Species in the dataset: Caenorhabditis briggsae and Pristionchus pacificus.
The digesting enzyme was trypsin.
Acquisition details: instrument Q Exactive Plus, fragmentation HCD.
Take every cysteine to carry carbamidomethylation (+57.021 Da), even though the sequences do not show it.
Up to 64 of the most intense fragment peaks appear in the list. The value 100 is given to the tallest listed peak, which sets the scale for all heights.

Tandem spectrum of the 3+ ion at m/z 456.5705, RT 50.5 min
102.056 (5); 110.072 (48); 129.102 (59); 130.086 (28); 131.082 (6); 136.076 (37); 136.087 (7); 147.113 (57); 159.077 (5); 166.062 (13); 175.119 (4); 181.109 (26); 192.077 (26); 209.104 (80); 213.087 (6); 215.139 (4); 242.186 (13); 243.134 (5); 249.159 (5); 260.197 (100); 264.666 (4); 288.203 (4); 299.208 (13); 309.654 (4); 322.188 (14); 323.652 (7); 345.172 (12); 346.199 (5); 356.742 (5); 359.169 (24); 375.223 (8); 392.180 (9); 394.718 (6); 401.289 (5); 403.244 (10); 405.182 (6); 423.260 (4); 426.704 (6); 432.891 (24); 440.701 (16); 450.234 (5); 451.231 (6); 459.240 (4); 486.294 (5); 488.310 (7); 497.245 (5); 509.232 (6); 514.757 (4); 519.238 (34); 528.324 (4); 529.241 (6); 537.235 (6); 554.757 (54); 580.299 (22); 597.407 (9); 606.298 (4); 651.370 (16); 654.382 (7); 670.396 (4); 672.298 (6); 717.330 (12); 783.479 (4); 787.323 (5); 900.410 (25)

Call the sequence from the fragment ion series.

The precursor ion at m/z 456.5705 carries charge 3+, so its neutral mass is 1366.690 Da.

y ions read from the C-terminal end; the starting point is water plus a proton (19.018):
y1 147.113: +128.095 = K
y2 260.197: +113.084 = L/I
y3 375.223: +115.026 = D
y4 488.310: +113.087 = L/I
y5 651.370: +163.060 = Y
From the end of the y ladder to the whole peptide (MH+): 716.33 = an unassigned stretch

The b-ion series, read from the N-terminus, with a start of 1.007 (one proton):
b2 209.104: +208.097 = tentatively A + H, order unknown
b3 322.188: +113.084 = L/I
b4 451.231: +129.043 = E
b6 717.330: +266.099 = tentatively E + H, order unknown

These steps get as far as <208.097>LE<266.099>YLDLK, leaving the gaps open. Read L as L or I.

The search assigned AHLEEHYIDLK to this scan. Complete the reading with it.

- AH: calculated 208.096, observed 208.097
- EH: calculated 266.102, observed 266.099
Peptide mass: 1366.688 Da (calculated).

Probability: 0.99
Fragment assignments: y(1) = 147.113 | y(2) = 260.197 | y(3) = 375.223 | y(4) = 488.310 | y(5) = 651.370 | y(6)++ = 394.718 | y(7)++ = 459.240 | y(9)++ = 580.299 | y(10)+++ = 432.891 | b(2) = 209.104 | b(3) = 322.188 | b(4) = 451.231 | b(6) = 717.330 | b(6)++ = 359.169 | b(7)++ = 440.701 | b(8)++ = 497.245 | b(9)++ = 554.757 | y(1)-H2O = 129.102 | y(1)-NH3 = 130.086 | y(2)-H2O = 242.186 | y(7)-H2O++ = 450.234 | y(8)-H2O++ = 514.757 | a(2) = 181.109 | internal LE-CO = 215.139 | internal LE = 243.134 | internal YID = 392.180 | internal HLEE = 509.232 | internal HYID = 529.241 | E immonium = 102.056 | H immonium = 110.072 | Y immonium = 136.076